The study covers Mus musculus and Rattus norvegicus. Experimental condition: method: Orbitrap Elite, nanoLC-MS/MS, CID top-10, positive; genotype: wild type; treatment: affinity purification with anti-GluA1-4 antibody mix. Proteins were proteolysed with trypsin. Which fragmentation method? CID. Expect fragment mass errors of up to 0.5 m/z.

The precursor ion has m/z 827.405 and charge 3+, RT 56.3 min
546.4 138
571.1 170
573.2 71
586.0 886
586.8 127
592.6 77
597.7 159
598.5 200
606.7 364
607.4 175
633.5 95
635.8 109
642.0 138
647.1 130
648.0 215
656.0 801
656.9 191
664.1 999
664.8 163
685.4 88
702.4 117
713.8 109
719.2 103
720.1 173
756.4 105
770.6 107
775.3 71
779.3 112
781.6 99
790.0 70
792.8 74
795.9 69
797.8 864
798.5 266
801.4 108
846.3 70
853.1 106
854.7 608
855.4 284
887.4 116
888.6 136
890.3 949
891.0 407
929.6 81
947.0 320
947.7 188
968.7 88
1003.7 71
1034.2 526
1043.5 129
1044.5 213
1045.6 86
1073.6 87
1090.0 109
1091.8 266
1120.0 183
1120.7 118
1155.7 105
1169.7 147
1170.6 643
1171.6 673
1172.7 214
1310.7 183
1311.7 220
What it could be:
* R[+14.0157]GNAGDC[+57.0215]LANPAVPWGQGVEIER, 45%
* RGNAGD[+14.0157]C[+57.0215]LANPAVPWGQGVEIER, 40%
Observed mass: 2479.193 Da
Peak annotations for the leading candidate:
546.4 138 y4
571.1 170 b11++
573.2 71 unassigned
586.0 886 y10++
586.8 127 unassigned
592.6 77 unassigned
597.7 159 unassigned
598.5 200 unassigned
606.7 364 b12++
607.4 175 unassigned
633.5 95 unassigned
635.8 109 y11++
642.0 138 unassigned
647.1 130 unassigned
648.0 215 unassigned
656.0 801 b13++
656.9 191 unassigned
664.1 999 unassigned
664.8 163 unassigned
685.4 88 y6-NH3
702.4 117 y6
713.8 109 unassigned
719.2 103 unassigned
720.1 173 unassigned
756.4 105 unassigned
770.6 107 unassigned
775.3 71 unassigned
779.3 112 unassigned
781.6 99 unassigned
790.0 70 unassigned
792.8 74 unassigned
795.9 69 unassigned
797.8 864 b15++
798.5 266 unassigned
801.4 108 unassigned
846.3 70 unassigned
853.1 106 unassigned
854.7 608 unassigned
855.4 284 unassigned
887.4 116 y8
888.6 136 unassigned
890.3 949 b17++
891.0 407 unassigned
929.6 81 b9
947.0 320 unassigned
947.7 188 unassigned
968.7 88 unassigned
1003.7 71 unassigned
1034.2 526 y19++
1043.5 129 b10
1044.5 213 unassigned
1045.6 86 unassigned
1073.6 87 y9
1090.0 109 unassigned
1091.8 266 unassigned
1120.0 183 unassigned
1120.7 118 unassigned
1155.7 105 y22++
1169.7 147 unassigned
1170.6 643 y10
1171.6 673 unassigned
1172.7 214 unassigned
1310.7 183 b13
1311.7 220 unassigned